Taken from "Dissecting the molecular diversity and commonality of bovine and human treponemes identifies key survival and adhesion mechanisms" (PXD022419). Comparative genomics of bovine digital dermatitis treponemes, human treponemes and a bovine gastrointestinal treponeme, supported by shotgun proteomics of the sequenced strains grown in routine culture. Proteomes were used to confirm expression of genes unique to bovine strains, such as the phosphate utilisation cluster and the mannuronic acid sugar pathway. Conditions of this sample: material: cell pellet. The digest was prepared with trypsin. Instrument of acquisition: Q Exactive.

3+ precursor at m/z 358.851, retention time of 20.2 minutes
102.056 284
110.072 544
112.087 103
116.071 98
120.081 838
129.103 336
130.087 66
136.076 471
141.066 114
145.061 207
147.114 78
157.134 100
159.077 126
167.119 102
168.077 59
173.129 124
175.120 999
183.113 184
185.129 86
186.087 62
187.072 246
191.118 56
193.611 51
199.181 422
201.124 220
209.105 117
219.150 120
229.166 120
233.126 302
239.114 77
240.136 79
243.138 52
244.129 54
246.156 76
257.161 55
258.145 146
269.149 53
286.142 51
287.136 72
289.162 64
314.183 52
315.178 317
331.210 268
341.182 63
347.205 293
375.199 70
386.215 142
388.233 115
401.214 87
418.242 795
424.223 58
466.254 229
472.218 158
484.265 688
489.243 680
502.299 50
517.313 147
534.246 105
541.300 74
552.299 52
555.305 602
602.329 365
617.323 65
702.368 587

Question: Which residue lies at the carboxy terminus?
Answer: R, arginine.

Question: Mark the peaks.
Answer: {"y1": 175.120, "y2": 246.156, "y3": 347.205, "y4": 484.265, "y5": 555.305, "y6": 702.368, "b2": 145.061, "y4-H2O": 466.254, "y5-H2O^2+": 269.149, "int GEV": 286.142, "imm. E": 102.056, "imm. H": 110.072, "imm. R-NH3": 112.087, "imm. F": 120.081}

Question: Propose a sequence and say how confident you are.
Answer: SGEVFAHTAR
Confidence: near certain
Other candidates: none in contention

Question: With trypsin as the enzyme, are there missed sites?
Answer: No missed cleavages.

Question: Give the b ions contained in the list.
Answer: b2.